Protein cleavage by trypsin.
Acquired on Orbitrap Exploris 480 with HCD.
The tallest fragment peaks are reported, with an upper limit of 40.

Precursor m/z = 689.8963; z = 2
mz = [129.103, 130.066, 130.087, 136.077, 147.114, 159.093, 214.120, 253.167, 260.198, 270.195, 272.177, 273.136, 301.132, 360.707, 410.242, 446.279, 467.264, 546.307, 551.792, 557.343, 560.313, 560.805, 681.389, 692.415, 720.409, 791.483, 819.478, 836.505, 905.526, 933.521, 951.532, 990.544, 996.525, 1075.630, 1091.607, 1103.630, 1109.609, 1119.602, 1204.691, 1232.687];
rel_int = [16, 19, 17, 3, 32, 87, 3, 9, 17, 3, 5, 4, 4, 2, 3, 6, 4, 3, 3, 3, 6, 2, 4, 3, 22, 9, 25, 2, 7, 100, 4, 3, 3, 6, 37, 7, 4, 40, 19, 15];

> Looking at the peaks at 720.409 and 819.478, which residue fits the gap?
Between the peaks lies a gap of 99.069, matching valine (V), for which the residue mass is 99.068.

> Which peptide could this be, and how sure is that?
{"LRISSYVNWIK": 0.99}

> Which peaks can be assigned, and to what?
y1-H2O = 129.103, y1-NH3 = 130.087, Imm-Y = 136.077, y1 = 147.114, Imm-W = 159.093, internal VN = 214.120, b2-NH3 = 253.167, y2 = 260.198, b2 = 270.195, internal NW-CO = 273.136, internal NW = 301.132, b6 2+ = 360.707, b7 2+ = 410.242, y3 = 446.279, b8 2+ = 467.264, y9-H2O 2+ = 546.307, b9-NH3 2+ = 551.792, b5 = 557.343, prec-NH3 2+ = 681.389, a6 = 692.415, b6 = 720.409, a7 = 791.483, b7 = 819.478, a8 = 905.526, b8 = 933.521, y8 = 996.525, a9 = 1091.607, y9 = 1109.609, b9 = 1119.602, a10 = 1204.691, b10 = 1232.687

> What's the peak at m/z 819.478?
m/z: 819.478 | Ion: b7 | Description: the first 7 residues (LRISSYV), charge 1+